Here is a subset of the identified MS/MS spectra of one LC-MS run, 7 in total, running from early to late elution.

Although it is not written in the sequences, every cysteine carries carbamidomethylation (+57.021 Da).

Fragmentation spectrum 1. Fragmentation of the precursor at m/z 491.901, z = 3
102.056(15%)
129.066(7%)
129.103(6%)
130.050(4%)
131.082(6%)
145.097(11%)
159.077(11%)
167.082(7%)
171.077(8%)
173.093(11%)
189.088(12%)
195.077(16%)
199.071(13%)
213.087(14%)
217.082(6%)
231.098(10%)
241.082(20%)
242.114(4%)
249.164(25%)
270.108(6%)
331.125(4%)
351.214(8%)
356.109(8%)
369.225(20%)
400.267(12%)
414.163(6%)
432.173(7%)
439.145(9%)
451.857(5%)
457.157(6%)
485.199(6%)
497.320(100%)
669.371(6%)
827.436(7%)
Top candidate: EEDTATGTGDPPRK
Est. probability: 90%
Other candidates: none
Precursor neutral mass: 1472.681 Da
Order taken from the database: E1-T6, G7-T8, G9-D10, P12-K14
Peak assignments:
y3	400.267
y4	497.320
y4++	249.164
y6	669.371
y8	827.436
y1-H2O	129.103
b2-H2O	241.082
b3-H2O	356.109
b4-H2O	457.157
a1	102.056
a2	231.098
TG-CO internal	131.082
TA-CO internal	145.097
TG internal	159.077
TA internal	173.093
DT-CO internal	189.088
DT-H2O internal	199.071
DP internal	213.087
DT internal	217.082
GDP internal	270.108
GTGD internal	331.125
PPR internal	351.214

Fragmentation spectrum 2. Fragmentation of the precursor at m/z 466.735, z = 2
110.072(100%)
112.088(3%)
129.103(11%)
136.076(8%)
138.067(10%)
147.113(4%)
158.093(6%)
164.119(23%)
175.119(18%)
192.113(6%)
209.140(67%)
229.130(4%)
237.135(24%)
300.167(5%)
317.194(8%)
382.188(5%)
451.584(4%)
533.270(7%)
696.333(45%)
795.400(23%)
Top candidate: HVYSEAAR
Est. probability: 99%
Other candidates: none
Precursor neutral mass: 931.455 Da
Order taken from the database: S4-E5
Peak assignments:
y1	175.119
y3	317.194
y5	533.270
y6	696.333
y7	795.400
b2	237.135
y1-NH3	158.093
y2-NH3	229.130
y3-NH3	300.167
b3-H2O	382.188
a2	209.140
imm H	110.072
imm R-NH3	112.088
imm Y	136.076

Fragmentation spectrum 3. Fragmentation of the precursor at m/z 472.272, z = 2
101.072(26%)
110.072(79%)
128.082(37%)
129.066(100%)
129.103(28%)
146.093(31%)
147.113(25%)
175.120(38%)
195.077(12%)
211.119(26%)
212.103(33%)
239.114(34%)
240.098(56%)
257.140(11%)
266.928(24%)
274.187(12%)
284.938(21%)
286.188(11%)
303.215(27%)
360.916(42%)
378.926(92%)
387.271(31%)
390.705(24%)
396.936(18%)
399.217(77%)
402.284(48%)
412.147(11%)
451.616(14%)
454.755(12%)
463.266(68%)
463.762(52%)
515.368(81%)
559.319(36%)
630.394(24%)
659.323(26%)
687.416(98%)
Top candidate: QQGDLVRK
Est. probability: 99%
Other candidates: none
Precursor neutral mass: 942.529 Da
Order taken from the database: none
Peak assignments:
y1	147.113
y2	303.215
y3	402.284
y4	515.368
y5	630.394
y6	687.416
b7++	399.217
y1-H2O	129.103
y2-NH3	286.188
b2-H2O	239.114
b2-NH3	240.098
b4-NH3	412.147
b7-NH3++	390.705
a1	101.072
parent-H2O++	463.266
parent-NH3++	463.762

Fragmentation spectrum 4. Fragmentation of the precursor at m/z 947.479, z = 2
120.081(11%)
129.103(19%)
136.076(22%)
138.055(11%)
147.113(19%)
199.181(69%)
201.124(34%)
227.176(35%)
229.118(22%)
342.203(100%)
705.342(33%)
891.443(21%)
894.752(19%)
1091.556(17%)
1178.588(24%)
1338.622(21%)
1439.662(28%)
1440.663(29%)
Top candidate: LLDITCSSLSVTQEEAK
Est. probability: 99%
Other candidates: none
Precursor neutral mass: 1892.943 Da
Order taken from the database: S8-L9, S10-V11, T12-A16
Peak assignments:
y1	147.113
y6	705.342
y8	891.443
y10	1091.556
y11	1178.588
y12	1338.622
y13	1439.662
b2	227.176
b3	342.203
y1-H2O	129.103
y2-NH3	201.124
a2	199.181
LD internal	229.118
y13 isotope	1440.663

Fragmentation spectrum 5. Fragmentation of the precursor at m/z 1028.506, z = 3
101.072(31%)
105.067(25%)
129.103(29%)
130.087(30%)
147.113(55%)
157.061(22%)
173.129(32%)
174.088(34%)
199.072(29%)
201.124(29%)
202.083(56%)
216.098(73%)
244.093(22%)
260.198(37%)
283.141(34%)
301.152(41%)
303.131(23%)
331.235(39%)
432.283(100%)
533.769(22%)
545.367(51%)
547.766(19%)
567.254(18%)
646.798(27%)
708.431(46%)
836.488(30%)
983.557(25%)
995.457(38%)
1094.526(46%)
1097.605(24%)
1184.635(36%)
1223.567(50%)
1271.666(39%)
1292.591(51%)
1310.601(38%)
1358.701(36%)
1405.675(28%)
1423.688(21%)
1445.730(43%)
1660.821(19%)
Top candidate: NSVNELSHNVESISQSSSSNFQYITALK
Est. probability: 99%
Other candidates: none
Precursor neutral mass: 3082.496 Da
Order taken from the database: N1-S2, N4-N9, S14-Q15
Peak assignments:
y1	147.113
y2	260.198
y3	331.235
y4	432.283
y5	545.367
y6	708.431
y7	836.488
y8	983.557
y9	1097.605
y10	1184.635
y11	1271.666
y12	1358.701
y13	1445.730
y15	1660.821
b2	202.083
b3	301.152
b9	995.457
b10	1094.526
b10++	547.766
b11	1223.567
b12	1310.601
b13	1423.688
y1-H2O	129.103
y1-NH3	130.087
b3-H2O	283.141
b12-H2O	1292.591
b12-H2O++	646.798
b13-H2O	1405.675
a2	174.088
LS-CO internal	173.129
LS internal	201.124
SQ internal	216.098
NE internal	244.093
SQS internal	303.131
imm Q	101.072

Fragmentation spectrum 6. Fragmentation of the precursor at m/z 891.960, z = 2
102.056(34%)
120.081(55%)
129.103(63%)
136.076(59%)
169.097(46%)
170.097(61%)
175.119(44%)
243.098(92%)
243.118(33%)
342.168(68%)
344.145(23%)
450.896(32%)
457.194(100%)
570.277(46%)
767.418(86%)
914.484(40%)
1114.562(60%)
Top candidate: (ac)-AEVDLVAEFPQPAGAAR
Est. probability: 99%
Other candidates: none
Precursor neutral mass: 1781.905 Da
Order taken from the database: A1-E2, A7-E8, P10-A16
Peak assignments:
y1	175.119
y8	767.418
y9	914.484
y11	1114.562
b2	243.098
b3	342.168
b4	457.194
b5	570.277
PA internal	169.097
EVD internal	344.145
imm E	102.056
imm F	120.081

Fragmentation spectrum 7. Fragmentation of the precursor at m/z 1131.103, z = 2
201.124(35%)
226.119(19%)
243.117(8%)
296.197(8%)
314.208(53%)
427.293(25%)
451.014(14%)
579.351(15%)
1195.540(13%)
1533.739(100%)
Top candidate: SLLLSTIPQIGSMEWSETLR
Est. probability: 90%
Other candidates: none
Precursor neutral mass: 2260.191 Da
Order taken from the database: S1-L2, S5-I7, P8-I10, G11-R20
Peak assignments:
y10	1195.540
y13	1533.739
b2	201.124
b3	314.208
b4	427.293
b3-H2O	296.197
PQ internal	226.119

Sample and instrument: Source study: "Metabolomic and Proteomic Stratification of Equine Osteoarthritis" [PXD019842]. Origin (species): Equus caballus. Synovial fluid treated with hyaluronidase and filtered; native or ProteoMiner-depleted; trypsin (plus Lys-C for depleted) digestion; nanoLC Q Exactive, 60, 90 or 120 min gradients. Recorded for this sample: material: synovial fluid; extract: ProteoMiner depleted. The digest was prepared with trypsin. The instrument used was Q Exactive.